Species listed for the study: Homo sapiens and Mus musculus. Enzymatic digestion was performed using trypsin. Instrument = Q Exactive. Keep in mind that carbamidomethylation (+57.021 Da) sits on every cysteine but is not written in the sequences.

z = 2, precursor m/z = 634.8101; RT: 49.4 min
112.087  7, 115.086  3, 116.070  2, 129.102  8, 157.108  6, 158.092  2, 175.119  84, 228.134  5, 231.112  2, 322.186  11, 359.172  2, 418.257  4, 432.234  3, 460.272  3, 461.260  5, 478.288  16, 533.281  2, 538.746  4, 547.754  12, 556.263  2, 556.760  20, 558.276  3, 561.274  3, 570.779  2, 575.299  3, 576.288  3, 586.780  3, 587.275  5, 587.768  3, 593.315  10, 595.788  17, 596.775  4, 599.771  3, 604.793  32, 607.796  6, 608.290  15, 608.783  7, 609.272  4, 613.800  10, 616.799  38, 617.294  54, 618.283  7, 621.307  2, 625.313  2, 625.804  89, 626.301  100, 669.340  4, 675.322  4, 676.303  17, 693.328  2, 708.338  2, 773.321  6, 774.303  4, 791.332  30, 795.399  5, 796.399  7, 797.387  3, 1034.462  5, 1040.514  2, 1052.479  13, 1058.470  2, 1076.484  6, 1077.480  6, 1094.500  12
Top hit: QFREDDFRR
Conf.: 99%
Calculated monoisotopic mass: 1267.6058 Da
Explained intensity: 57%
Backbone bonds with an ion: 6 of 8
Order not shown by the fragments: F2-R3, F7-R8
Ion assignments: parent-NH3++ (626.30) | parent-H2O++ (625.80) | y1 (175.12) | b6 (791.33) | b5 (676.30) | y3 (478.29) | b8++ (547.75) | b8 (1094.50) | y4 (593.32) | imm R-NH3 (112.09) | b8-NH3 (1077.48) | b8-H2O (1076.48) | b6-H2O (773.32) | y1-H2O (157.11) | y3-NH3 (461.26) | b6-NH3 (774.30) | b8-H2O++ (538.75) | y4-NH3 (576.29) | y4-H2O (575.30) | b4 (561.27) | b3 (432.23) | y1-NH3 (158.09) | y5 (708.34) | y8++ (570.78) | a4 (533.28)